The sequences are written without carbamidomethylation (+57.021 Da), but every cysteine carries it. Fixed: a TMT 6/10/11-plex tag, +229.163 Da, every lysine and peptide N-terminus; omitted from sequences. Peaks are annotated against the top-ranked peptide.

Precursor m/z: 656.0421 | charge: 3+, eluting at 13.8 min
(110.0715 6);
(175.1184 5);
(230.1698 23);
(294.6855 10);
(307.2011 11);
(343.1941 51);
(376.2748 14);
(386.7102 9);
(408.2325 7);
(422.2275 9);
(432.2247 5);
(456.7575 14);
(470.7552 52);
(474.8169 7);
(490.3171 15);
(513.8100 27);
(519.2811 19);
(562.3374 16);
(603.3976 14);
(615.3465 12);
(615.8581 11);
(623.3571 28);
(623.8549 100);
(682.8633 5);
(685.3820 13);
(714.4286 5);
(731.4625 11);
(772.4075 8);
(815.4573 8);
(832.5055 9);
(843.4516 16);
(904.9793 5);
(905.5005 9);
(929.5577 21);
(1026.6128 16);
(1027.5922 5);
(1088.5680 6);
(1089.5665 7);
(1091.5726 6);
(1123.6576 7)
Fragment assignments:
- y1+, 376.2748
- y2+, 490.3171
- y3+, 603.3976
- y4+, 731.4625
- y5+, 832.5055
- y6+, 929.5577
- y7+, 1026.6128
- y7++, 513.8100
- y8+, 1123.6576
- y8++, 562.3374
- b4+, 685.3820
- b4++, 343.1941
- b5+, 772.4075
- b5++, 386.7102
- b6+, 843.4516
- b6++, 422.2275
- b7++, 470.7552
- b8++, 519.2811
- y4-NH3+, 714.4286
- a6+, 815.4573
- whole tag, 230.1698
Putative peptide: RPSN(+0.98)SAPPPTQLNK, probability 98%
Modifications: deamidation on N4; Molecular formula: C80[13C]8H146N22[15N]2O26; Monoisotopic mass: 1965.1049 Da; Error: -0.2 ppm; Explained intensity: 58%; Protein's organism: Gallus gallus

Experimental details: Material from Gallus gallus was analysed. Bursa ground in liquid nitrogen, TCA/acetone precipitation, SDS lysis, trypsin digestion, TMT labelling and pooling, high-pH reversed-phase fractionation into 6 fractions; nanoLC (EASY-nLC 1000) Q Exactive Plus DDA. Experimental condition: strain: specific-pathogen-free chicken; material: bursa of Fabricius; fraction: 5. The protein sample was treated with trypsin for digestion. These are HCD spectra acquired on Q Exactive Plus.